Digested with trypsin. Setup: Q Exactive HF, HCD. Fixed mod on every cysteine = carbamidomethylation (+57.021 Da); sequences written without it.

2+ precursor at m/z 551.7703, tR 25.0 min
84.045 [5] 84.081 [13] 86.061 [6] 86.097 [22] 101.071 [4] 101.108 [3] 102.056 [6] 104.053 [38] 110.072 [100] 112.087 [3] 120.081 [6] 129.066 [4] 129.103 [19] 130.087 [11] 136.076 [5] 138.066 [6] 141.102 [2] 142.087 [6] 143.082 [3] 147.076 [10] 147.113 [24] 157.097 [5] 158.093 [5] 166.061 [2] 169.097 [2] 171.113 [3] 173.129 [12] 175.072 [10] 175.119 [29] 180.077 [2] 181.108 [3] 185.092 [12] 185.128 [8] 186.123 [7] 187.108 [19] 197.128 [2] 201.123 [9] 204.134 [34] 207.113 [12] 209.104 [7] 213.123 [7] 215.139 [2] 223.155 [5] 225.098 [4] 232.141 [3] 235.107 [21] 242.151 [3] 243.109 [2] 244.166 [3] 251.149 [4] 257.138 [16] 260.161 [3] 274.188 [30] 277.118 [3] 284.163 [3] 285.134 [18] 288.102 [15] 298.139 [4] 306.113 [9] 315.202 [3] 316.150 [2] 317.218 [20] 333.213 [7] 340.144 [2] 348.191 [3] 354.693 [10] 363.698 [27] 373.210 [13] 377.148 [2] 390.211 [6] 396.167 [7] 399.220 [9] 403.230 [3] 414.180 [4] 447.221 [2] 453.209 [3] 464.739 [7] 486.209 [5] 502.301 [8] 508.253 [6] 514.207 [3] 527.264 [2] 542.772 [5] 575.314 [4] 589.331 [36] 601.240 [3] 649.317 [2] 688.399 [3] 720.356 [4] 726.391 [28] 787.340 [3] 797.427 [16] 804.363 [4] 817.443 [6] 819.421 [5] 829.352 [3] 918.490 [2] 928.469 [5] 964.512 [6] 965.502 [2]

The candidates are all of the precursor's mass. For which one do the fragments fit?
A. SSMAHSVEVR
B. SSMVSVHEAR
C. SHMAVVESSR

Option A: SSMAHSVEVR.

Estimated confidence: 0.99
Annotation:
175.12	y_1 +R
274.19	y_2 +V
403.23	y_3 +E
502.30	y_4 +V
589.33	y_5 +S
726.39	y_6 +H
363.70	y_6^2+
797.43	y_7 +A
399.22	y_7^2+
928.47	y_8 +M
464.74	y_8^2+
508.25	y_9^2+ +S
175.07	b_2 +SS
306.11	b_3 +M
377.15	b_4 +A
514.21	b_5 +H
601.24	b_6 +S
829.35	b_8 +VE
158.09	y_1-NH3
354.69	y_6-H2O^2+
390.21	y_7-H2O^2+
288.10	b_3-H2O
147.08	a_2
169.10	SV-H2O internal
181.11	AH-CO internal
187.11	SV internal
209.10	AH internal
225.10	HS internal
298.14	SVE-H2O internal
316.15	SVE internal
340.14	MAH internal
453.21	HSVE internal
84.05	E-H2O immonium
102.06	E immonium
104.05	M immonium
110.07	H immonium
112.09	R-NH3 immonium